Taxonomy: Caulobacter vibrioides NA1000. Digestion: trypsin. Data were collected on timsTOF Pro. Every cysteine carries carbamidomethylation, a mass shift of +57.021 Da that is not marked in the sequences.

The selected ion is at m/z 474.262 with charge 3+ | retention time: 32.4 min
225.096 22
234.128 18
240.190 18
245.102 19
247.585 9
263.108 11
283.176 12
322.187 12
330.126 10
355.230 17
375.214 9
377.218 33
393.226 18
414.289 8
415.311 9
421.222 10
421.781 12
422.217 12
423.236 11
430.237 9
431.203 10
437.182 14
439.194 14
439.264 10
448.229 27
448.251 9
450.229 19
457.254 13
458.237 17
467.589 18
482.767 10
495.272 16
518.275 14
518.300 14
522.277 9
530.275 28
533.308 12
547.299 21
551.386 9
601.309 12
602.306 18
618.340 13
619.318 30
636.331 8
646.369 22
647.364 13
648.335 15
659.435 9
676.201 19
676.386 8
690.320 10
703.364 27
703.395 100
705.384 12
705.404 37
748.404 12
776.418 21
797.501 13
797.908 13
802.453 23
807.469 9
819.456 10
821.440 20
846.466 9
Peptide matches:
* SHPVPTVGVVCLR (0.99)
Bond coverage: 8 of 12
Order not fixed by the main ion series: S1-H2, P3-V4, C11-R13
Marked peaks: 225.096 = b2+; 393.226 = y7-NH3++; 421.222 = b4+; 431.203 = y3-NH3+; 448.229 = y3+; 518.275 = b5+; 530.275 = y4-NH3+; 547.299 = y4+; 601.309 = b6-H2O+; 619.318 = b6+; 646.369 = y5+; 703.395 = y6+; 802.453 = y7+